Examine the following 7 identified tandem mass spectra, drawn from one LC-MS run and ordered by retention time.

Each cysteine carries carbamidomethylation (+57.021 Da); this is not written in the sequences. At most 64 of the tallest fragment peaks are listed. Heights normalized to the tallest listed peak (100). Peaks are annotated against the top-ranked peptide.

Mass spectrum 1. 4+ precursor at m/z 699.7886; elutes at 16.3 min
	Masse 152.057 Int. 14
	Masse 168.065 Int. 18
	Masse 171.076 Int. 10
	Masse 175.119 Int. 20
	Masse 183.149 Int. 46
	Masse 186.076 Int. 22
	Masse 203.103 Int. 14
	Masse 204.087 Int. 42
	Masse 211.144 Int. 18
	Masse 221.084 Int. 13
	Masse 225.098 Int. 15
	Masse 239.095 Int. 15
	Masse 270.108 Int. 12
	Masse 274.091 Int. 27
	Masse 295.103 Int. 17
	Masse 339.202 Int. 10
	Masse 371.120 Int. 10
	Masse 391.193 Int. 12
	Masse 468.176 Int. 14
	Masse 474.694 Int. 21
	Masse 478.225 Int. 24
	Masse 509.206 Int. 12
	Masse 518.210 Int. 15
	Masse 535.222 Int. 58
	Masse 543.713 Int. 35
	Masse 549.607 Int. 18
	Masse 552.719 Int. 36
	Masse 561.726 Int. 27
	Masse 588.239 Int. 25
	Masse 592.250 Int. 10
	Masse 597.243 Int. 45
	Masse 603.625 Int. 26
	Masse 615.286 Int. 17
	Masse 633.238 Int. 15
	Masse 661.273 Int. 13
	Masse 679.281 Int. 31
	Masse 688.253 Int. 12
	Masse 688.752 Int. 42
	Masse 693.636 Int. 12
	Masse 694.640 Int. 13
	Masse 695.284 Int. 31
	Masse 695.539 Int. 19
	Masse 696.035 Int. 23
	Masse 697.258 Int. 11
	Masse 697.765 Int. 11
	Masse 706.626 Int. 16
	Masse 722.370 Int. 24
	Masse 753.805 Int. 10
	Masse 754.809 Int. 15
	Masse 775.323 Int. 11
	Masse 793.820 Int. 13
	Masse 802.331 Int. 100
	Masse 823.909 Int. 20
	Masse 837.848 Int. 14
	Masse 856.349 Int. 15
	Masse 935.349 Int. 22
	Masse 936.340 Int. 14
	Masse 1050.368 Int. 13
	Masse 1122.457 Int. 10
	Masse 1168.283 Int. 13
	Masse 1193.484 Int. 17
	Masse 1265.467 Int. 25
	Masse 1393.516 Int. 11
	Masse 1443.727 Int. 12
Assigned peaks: y1 at 175.119, int. PI-CO at 183.149, a2 at 203.103, int. PI at 211.144, int. HS at 225.098, int. PGD at 270.108, int. PIQ at 339.202, y3 at 391.193, y7++ at 468.176, b9++ at 474.694, y4 at 478.225, b10-H2O++ at 509.206, b10++ at 518.210, y13+++ at 535.222, b11-H2O++ at 552.719, b11++ at 561.726, b12-H2O++ at 588.239, b5 at 592.250, b12++ at 597.243, y5 at 615.286, y10++ at 633.238, b6-H2O at 661.273, b6 at 679.281, y11-H2O++ at 688.253, y11-NH3++ at 688.752, precursor-H2O++++ at 695.284, precursor-NH3++++ at 695.539, y11++ at 697.258, y11++ iso1 at 697.765, y19+++ at 706.626, y12++ at 753.805, y6 at 775.323, y13-NH3++ at 793.820, y13++ at 802.331, y14++ at 837.848, y7 at 935.349, y8 at 1050.368, b11 at 1122.457, b12 at 1193.484, y10 at 1265.467, y11 at 1393.516
Candidate sequences:
1. TEHSHSPGDSSAPIQNTDCCHSSER (prob. 99%)
PTMs: only the fixed ones | Formula: C108H166N38O46S2 | Monoisotopic mass: 2795.1260 Da | Precursor neutral mass: 2795.125 Da

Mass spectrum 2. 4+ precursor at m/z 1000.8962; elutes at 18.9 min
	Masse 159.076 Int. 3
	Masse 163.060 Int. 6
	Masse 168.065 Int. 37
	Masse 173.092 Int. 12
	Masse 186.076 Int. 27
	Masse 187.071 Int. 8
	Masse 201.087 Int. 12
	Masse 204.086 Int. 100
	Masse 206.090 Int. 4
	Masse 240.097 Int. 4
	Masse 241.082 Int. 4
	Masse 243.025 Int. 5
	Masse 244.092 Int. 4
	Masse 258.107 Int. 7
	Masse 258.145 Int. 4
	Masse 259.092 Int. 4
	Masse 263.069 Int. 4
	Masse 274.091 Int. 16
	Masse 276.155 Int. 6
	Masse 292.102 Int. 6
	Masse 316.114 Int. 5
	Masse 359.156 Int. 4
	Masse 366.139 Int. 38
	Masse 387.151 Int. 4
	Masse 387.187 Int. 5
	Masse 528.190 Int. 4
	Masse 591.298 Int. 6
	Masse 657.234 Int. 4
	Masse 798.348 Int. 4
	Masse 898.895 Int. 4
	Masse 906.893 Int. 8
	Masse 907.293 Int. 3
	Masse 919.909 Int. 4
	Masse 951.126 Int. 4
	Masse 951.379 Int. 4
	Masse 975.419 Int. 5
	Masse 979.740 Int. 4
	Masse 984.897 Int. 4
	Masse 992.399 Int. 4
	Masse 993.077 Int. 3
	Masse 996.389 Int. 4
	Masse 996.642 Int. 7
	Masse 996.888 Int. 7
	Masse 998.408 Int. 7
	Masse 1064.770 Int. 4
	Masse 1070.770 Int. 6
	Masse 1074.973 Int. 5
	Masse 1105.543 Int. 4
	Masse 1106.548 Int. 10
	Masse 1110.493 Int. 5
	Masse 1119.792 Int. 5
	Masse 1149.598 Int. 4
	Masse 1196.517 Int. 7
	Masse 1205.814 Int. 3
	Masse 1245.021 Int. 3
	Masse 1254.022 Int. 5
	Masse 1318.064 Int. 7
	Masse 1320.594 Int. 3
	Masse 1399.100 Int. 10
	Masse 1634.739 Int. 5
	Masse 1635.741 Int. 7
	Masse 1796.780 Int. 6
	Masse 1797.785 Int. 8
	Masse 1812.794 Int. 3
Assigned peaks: a2 at 173.092, b2 at 201.087, b3-H2O at 240.097, int. GAD at 244.092, b3 at 258.107, y2-H2O at 258.145, y2 at 276.155, int. EGE at 316.114, a4 at 359.156, b4 at 387.151, y3-H2O at 387.187, y5 at 591.298, y15++ at 906.893, b8 at 907.293, y16++ at 975.419, precursor-CH4SO++++ at 984.897, precursor-H2O++++ at 996.389, precursor-NH3++++ at 996.642, precursor-NH3++++ iso1 at 996.888, y27+++ at 998.408, y18++ at 1074.973, y19++ at 1110.493, y21++ at 1196.517, y22-H2O++ at 1245.021, y22++ at 1254.022, y23++ at 1318.064, y11 at 1320.594, y15 at 1812.794
Candidate sequences:
1. AEGEEEM(+15.99)DTGADDQDGDAAQHPEEHSEEQQQSVEEK (prob. 90%)
PTMs: oxidation on M7 | Formula: C156H234N46O76S | Monoisotopic mass: 3999.5580 Da | Precursor neutral mass: 3999.556 Da

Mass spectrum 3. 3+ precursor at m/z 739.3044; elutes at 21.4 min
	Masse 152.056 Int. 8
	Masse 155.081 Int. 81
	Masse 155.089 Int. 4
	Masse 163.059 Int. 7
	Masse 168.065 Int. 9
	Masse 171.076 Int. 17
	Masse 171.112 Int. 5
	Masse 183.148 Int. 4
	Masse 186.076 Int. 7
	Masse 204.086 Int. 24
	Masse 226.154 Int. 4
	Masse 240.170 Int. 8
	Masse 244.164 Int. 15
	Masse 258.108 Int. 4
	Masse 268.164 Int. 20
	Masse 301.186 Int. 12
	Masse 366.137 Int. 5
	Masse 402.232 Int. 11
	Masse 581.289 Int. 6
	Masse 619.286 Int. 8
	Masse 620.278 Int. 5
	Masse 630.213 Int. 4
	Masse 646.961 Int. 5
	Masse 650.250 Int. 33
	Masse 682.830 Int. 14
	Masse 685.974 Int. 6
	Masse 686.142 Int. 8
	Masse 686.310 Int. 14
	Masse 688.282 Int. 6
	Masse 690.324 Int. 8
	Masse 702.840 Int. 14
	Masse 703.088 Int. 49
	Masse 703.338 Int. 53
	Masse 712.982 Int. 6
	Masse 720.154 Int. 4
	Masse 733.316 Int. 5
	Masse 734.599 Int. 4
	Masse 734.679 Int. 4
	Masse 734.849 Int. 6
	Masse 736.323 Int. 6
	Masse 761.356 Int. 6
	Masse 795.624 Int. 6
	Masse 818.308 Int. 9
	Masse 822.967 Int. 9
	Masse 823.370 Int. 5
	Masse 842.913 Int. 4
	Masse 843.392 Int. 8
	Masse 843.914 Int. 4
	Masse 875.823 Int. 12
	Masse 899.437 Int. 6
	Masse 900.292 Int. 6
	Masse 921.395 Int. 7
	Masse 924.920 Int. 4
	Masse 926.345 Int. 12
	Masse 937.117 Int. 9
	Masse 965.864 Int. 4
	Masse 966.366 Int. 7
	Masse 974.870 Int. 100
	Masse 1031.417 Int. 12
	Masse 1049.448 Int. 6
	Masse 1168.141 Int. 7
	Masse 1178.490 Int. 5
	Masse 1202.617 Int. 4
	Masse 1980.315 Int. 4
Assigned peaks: b2 at 155.081, y2-H2O at 226.154, a3 at 240.170, y2 at 244.164, int. EQ at 258.108, b3 at 268.164, y3 at 301.186, y4 at 402.232, b6 at 581.289, y6 at 619.286, y17+++ at 650.250, y7 at 690.324, y8 at 761.356, y14++ at 818.308, y15++ at 875.823, y9 at 921.395, y16++ at 926.345, y17-H2O++ at 965.864, y17-NH3++ at 966.366, y17++ at 974.870, y18++ at 1031.417, y10 at 1049.448, y11 at 1178.490
Candidate sequences:
1. GPLPTDCCHEQCAAGCTGPK (prob. 99%)
PTMs: only the fixed ones | Formula: C87H138N28O32S4 | Monoisotopic mass: 2214.8915 Da | Precursor neutral mass: 2214.891 Da

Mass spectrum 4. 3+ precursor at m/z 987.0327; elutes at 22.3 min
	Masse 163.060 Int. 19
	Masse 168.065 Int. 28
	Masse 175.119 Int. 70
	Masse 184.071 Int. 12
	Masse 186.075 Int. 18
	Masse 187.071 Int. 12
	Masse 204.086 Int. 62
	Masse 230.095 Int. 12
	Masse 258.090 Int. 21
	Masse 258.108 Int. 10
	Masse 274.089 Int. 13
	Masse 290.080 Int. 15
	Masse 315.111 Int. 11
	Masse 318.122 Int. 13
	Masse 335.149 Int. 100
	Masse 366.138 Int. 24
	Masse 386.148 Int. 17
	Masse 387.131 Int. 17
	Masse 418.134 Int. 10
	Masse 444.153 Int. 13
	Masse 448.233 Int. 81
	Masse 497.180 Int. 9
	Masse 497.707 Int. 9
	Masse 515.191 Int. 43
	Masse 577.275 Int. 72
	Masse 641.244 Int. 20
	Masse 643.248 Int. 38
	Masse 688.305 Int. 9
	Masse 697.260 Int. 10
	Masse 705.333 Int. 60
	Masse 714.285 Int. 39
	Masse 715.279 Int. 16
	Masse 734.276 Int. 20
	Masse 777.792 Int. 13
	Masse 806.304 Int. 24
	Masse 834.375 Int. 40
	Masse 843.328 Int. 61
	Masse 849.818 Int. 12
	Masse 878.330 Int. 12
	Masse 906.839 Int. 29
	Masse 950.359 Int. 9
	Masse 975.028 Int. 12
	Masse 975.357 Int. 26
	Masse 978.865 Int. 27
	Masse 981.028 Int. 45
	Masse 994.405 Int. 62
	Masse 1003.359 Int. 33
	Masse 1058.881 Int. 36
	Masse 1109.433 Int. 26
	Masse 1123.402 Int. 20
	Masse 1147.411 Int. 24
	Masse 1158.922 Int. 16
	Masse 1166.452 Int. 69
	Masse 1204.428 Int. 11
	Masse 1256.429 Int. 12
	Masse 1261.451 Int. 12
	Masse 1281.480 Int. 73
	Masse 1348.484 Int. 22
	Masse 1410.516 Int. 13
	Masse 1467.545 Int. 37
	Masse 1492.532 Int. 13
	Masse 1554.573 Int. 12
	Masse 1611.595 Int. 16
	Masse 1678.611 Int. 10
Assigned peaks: y1 at 175.119, int. GE at 187.071, int. PC-CO at 230.095, int. PC at 258.090, int. EQ at 258.108, int. CE at 290.080, int. GPC at 315.111, y2-NH3 at 318.122, y2 at 335.149, b4 at 386.148, int. PCE at 387.131, int. GPCE at 444.153, y3 at 448.233, b5-H2O at 497.180, y7++ at 497.707, b5 at 515.191, y4 at 577.275, y10++ at 641.244, b6 at 643.248, y5-NH3 at 688.305, b7-NH3 at 697.260, y5 at 705.333, b7 at 714.285, y12++ at 734.276, y13++ at 777.792, y14++ at 806.304, y6 at 834.375, b8 at 843.328, y15++ at 849.818, y16++ at 878.330, y17++ at 906.839, y18++ at 950.359, a9 at 975.357, y19++ at 978.865, precursor-H2O+++ at 981.028, y7 at 994.405, b9 at 1003.359, y20++ at 1058.881, y8 at 1109.433, y21++ at 1123.402, b11 at 1147.411, y22++ at 1158.922, y9 at 1166.452, b12 at 1204.428, b13 at 1261.451, y10 at 1281.480, b14 at 1348.484, y11 at 1410.516, y12 at 1467.545, b16 at 1492.532, y13 at 1554.573, y14 at 1611.595, b18 at 1678.611
Candidate sequences:
1. AGPCEQAECGSGGSGSGEDGDCEQELCR (prob. 99%)
PTMs: only the fixed ones | Formula: C109H171N37O52S4 | Monoisotopic mass: 2958.0757 Da | Precursor neutral mass: 2958.076 Da

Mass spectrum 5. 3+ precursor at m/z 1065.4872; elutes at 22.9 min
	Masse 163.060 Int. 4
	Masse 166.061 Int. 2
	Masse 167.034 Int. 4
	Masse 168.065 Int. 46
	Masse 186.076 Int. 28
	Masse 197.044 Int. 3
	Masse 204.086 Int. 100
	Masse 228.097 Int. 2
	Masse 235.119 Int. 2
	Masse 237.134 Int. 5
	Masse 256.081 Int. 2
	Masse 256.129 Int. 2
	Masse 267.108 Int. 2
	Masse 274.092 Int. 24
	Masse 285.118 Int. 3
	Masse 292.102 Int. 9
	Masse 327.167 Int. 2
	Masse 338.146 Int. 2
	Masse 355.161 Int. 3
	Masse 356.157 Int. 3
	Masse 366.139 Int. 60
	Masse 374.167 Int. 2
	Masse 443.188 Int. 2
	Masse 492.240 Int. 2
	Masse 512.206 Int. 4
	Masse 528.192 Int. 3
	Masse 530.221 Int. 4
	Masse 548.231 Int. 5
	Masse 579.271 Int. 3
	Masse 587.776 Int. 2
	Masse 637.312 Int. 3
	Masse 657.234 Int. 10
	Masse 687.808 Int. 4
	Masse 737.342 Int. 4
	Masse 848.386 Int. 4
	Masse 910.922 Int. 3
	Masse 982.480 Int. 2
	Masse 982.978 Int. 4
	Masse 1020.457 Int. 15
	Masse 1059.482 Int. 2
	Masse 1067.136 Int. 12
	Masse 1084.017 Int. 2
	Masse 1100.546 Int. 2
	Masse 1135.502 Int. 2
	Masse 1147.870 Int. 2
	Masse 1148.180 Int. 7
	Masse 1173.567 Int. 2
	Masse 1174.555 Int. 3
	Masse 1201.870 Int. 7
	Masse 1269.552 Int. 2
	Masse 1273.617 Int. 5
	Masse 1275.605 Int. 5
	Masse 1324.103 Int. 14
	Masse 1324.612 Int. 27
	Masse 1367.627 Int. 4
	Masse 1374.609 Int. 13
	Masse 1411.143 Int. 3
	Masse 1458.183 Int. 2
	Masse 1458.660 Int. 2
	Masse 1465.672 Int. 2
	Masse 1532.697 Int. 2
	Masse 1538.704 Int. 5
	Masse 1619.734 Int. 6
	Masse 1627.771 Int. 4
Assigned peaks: b4-H2O at 285.118, b5-H2O at 356.157, b5 at 374.167, b6-H2O at 443.188, y5 at 492.240, b7-H2O at 530.221, b7 at 548.231, y6 at 579.271, y15++ at 687.808, y8 at 737.342, b21++ at 910.922, y11 at 1020.457, precursor-H2O+++ at 1059.482, y29++ at 1324.103, y29++ iso1 at 1324.612, y30++ at 1367.627, y15 at 1374.609, y31++ at 1411.143
Candidate sequences:
1. AGSSASSPPSASSSPHPSAAVPAADPADSASGSSNK (prob. 90%)
PTMs: none | Formula: C129H204N40O55 | Monoisotopic mass: 3193.4396 Da | Precursor neutral mass: 3193.440 Da

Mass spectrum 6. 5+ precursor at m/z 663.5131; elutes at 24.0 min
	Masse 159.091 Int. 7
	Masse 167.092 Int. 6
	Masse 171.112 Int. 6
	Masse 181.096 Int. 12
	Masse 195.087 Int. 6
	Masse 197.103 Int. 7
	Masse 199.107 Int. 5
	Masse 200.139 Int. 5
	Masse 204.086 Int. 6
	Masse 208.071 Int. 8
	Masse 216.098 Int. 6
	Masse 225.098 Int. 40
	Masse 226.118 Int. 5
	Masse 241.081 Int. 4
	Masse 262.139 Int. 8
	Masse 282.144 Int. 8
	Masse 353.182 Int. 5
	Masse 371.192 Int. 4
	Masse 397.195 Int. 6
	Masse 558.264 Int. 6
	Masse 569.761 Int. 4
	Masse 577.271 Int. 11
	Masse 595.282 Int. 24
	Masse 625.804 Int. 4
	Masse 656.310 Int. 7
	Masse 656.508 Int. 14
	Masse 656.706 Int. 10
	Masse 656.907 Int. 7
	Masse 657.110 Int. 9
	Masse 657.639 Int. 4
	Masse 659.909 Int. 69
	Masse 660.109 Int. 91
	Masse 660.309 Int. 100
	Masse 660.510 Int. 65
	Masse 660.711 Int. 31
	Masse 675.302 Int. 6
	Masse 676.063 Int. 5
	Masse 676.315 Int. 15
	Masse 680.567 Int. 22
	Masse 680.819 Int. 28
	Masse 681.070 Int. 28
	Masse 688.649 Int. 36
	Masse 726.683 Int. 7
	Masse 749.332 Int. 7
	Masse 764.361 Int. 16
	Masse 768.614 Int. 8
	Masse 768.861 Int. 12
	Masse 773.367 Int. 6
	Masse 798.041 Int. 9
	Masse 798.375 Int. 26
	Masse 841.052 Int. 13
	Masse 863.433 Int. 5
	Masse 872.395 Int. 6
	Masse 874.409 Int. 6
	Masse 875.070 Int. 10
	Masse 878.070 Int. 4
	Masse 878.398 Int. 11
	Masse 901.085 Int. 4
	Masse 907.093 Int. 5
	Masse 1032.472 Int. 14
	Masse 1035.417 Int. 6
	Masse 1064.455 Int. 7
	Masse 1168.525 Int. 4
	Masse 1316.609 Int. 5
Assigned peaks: immonium W at 159.091, int. GH-CO at 167.092, int. PT-CO at 171.112, int. PT-H2O at 181.096, int. GH at 195.087, a2 at 197.103, int. PT at 199.107, int. TN at 216.098, b2 at 225.098, int. PQ at 226.118, y2 at 262.139, int. PTTA at 371.192, b8++ at 397.195, b6-H2O at 577.271, b6 at 595.282, b12++ at 625.804, precursor-H2O^5 at 659.909, precursor-NH3^5 at 660.109, precursor-NH3^5 iso1 at 660.309, precursor-NH3^5 iso2 at 660.510, precursor-NH3^5 iso3 at 660.711, y17+++ at 688.649, y6 at 749.332, y19+++ at 764.361, y20+++ at 798.041, y21+++ at 841.052, y23+++ at 907.093, y17++ at 1032.472, y8 at 1064.455
Candidate sequences:
1. SHPTTAPTETNIPQRPTPEGHWETQEEDK (prob. 90%)
PTMs: none | Formula: C141H213N41O52 | Monoisotopic mass: 3312.5283 Da | Precursor neutral mass: 3312.529 Da

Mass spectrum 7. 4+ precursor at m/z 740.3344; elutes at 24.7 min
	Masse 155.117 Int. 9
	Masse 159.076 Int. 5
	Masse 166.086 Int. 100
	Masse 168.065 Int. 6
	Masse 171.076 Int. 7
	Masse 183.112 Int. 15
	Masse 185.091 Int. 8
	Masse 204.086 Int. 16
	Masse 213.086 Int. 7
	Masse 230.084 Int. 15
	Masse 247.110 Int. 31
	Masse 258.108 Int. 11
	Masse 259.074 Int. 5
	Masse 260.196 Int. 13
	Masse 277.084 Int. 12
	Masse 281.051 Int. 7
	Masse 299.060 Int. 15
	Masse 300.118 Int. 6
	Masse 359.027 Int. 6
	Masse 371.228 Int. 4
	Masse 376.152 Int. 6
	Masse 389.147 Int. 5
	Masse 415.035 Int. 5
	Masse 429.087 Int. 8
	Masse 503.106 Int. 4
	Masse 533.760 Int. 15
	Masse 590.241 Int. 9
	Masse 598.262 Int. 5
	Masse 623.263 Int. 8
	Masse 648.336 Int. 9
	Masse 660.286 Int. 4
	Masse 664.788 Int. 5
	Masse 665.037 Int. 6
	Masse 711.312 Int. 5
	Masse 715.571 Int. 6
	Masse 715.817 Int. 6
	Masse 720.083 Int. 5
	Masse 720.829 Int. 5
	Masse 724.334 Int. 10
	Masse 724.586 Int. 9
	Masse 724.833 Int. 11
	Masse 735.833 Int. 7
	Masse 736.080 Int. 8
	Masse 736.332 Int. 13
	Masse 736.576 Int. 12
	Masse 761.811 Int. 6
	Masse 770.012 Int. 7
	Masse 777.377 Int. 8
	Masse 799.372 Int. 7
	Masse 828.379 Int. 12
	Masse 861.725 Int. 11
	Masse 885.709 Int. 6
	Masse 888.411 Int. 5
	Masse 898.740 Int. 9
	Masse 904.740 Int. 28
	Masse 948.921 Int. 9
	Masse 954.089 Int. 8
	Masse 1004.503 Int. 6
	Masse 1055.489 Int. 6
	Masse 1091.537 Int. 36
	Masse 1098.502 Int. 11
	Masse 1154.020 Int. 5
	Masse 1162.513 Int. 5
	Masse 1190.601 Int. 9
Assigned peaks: b2-CH4SO at 183.112, b2 at 247.110, y2 at 260.196, y3-H2O at 371.228, b3 at 376.152, int. QEM at 389.147, b16+++ at 590.241, b17+++ at 623.263, y5 at 648.336, precursor-CH4SO++++ at 724.334, precursor-CH4SO++++ iso1 at 724.586, precursor-CH4SO++++ iso2 at 724.833, precursor-H2O++++ at 735.833, precursor-NH3++++ at 736.080, precursor-NH3++++ iso1 at 736.332, y6 at 777.377, y23+++ at 861.725, y7-NH3 at 888.411, y24+++ at 904.740, y8 at 1004.503, y9 at 1091.537, y19++ at 1098.502, y20-NH3++ at 1154.020, y10 at 1190.601
Candidate sequences:
1. VM(+15.99)ETSAQSSGDHQEQHVSVQEMQELK (prob. 90%)
PTMs: oxidation on M2 | Formula: C119H192N36O48S2 | Monoisotopic mass: 2957.3131 Da | Precursor neutral mass: 2957.308 Da

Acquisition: Digestion was done with trypsin. Ion dissociation was performed by HCD.